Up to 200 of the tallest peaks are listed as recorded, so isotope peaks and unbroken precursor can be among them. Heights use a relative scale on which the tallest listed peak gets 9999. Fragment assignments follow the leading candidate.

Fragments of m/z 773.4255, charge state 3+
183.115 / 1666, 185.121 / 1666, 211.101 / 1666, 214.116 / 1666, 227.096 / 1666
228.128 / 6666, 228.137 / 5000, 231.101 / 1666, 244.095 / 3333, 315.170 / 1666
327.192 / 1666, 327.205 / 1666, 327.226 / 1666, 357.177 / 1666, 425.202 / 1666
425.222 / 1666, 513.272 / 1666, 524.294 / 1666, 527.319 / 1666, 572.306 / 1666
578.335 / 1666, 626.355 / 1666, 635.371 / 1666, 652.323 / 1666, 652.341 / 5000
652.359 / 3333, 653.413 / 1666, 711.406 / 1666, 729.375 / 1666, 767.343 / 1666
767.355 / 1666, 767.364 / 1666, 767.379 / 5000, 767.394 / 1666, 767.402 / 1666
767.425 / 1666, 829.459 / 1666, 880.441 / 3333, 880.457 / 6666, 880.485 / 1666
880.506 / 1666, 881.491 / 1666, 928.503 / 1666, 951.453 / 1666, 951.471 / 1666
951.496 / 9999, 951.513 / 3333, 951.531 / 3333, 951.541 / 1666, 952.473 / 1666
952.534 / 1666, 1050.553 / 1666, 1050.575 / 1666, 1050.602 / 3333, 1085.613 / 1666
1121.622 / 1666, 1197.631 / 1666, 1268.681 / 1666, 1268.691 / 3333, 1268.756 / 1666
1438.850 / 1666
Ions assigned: 425.22 is y3, 524.29 is y4, 652.34 is y5, 767.36 is y6, 880.46 is y7, 951.50 is y8, 1050.55 is y9, 228.14 is b2, 327.21 is b3, 626.36 is b5, 1268.69 is b11, 711.41 is b13-NH3++, 767.43 is p-H2O+++, 357.18 is int(IDQ)
Best hit: LNVLWTDKNLAVAIDQVYSR
Est. probability: 90%
Modified residues: none | Elemental formula: C105H168N28O31 | Calculated mass: 2317.2430 Da | Precursor error: +5.0 ppm | Backbone bonds with an ion: 10 of 19 | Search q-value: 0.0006 | Precursor neutral mass: 2317.255 Da

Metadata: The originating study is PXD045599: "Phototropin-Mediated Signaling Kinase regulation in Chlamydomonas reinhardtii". Sample: Chlamydomonas reinhardtii. The proteins had been digested by trypsin. The mass spectrometer was TripleTOF 5600.